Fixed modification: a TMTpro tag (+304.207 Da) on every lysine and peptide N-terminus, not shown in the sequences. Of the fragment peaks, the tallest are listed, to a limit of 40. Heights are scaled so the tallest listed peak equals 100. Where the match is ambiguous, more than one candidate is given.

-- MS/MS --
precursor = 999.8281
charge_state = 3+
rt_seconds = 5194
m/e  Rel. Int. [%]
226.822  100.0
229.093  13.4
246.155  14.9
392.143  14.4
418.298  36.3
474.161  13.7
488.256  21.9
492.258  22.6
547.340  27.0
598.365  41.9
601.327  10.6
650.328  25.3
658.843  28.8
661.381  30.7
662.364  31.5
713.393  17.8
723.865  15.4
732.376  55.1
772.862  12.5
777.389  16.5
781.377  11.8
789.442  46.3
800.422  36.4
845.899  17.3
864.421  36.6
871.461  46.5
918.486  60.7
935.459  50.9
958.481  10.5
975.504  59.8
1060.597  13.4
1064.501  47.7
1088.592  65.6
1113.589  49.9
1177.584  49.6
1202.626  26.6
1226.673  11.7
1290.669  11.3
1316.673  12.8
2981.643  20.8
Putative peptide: IENQEGLNNFDEILEASDGIM[Oxidation]VAR [near certain, 99%]
Modifications: oxidation on M21; Formula: C121[13C]7H206N32[15N]2O46S; Error: -3.2 ppm; Cleavages seen: 18 of 23; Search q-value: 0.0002; Precursor neutral mass: 2996.462 Da
Peaks accounted for:
y2 +AR	246.16
y4 +M[Oxidation]V	492.26
y6 +GI	662.36
y7 +D	777.39
y8 +S	864.42
y9 +A	935.46
y10 +E	1064.50
y11 +L	1177.58
y12 +I	1290.67
b1 +I	418.30
b2 +E	547.34
b3 +N	661.38
b4 +Q	789.44
b5 +E	918.49
b6 +G	975.50
b7 +L	1088.59
b8 +N	1202.63
b9 +N	1316.67
y6-CH4SO	598.37
y7-CH4SO	713.39
y8-CH4SO	800.42
y9-CH4SO	871.46
y11-CH4SO	1113.59
y12-CH4SO	1226.67
b6-NH3	958.48
a7	1060.60
internal NN	229.09
internal FDE	392.14

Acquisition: Proteins were subjected to digestion with trypsin. Analysis was carried out on Orbitrap Fusion Lumos.